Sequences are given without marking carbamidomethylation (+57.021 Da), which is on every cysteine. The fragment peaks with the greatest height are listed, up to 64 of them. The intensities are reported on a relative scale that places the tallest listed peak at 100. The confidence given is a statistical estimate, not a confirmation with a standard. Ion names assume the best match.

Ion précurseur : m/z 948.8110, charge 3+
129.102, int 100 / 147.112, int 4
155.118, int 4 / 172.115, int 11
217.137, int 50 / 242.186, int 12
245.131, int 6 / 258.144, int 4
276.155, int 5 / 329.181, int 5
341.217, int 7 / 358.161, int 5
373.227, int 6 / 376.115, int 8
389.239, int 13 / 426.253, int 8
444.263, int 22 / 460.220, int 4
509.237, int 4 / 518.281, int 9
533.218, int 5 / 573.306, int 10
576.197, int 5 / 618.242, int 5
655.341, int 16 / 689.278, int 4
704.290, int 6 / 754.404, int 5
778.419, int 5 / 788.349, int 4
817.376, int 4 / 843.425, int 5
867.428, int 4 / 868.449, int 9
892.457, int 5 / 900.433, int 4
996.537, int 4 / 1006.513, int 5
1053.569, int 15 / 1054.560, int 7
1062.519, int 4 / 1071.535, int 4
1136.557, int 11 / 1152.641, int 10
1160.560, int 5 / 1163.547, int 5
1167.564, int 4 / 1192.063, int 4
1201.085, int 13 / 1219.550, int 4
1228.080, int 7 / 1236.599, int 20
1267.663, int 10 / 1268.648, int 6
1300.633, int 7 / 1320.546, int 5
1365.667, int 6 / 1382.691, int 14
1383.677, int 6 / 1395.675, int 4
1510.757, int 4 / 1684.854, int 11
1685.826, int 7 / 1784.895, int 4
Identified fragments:
147.112 y1 +K
276.155 y2 +E
389.239 y3 +L
518.281 y4 +E
655.341 y5 +H
754.404 y6 +V
868.449 y7 +N
996.537 y8 +K
1053.569 y9 +G
1152.641 y10 +V
1267.663 y11 +D
1382.691 y12 +D
1684.854 y15 +SSK
892.457 y16++ +V
1006.513 y18++ +DL
1136.557 y20++ +ME
1201.085 y21++ +E
1236.599 y22++ +A
867.428 y23+++ +K
245.131 b2 +ML
373.227 b3 +K
444.263 b4 +A
573.306 b5 +E
1160.560 b10
129.102 y1-H2O
258.144 y2-H2O
1365.667 y12-NH3
1062.519 y19-NH3++
1228.080 y22-NH3++
426.253 b4-H2O
217.137 a2
242.186 internal LK
329.181 internal KAE
358.161 internal EDL
376.115 internal MED
460.220 internal KAEM
509.237 internal HELE
Suggested sequence: MLKAEMEDLVSSKDDVGKNVHELEK 99%
Modifications: none | Elemental formula: C120H202N32O43S2 | Monoisotopic mass: 2843.4045 Da | Matched intensity: 76% | Backbone bonds with an ion: 19 of 24 | Taxon: Homo sapiens | Precursor neutral mass: 2843.411 Da

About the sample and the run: Material from Homo sapiens was analysed. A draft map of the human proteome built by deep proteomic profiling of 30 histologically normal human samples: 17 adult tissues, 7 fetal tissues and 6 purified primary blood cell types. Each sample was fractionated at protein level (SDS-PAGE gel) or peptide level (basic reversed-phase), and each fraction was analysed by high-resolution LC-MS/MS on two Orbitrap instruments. Sample details: clinical group: histologically normal; time: adult; material: gallbladder; extract: basic reversed-phase peptide fractionation; method: basic reversed-phase fractionation, LTQ Orbitrap Elite; fraction: 07. Peptides were generated by digestion with trypsin. Tandem mass spectra were obtained by HCD.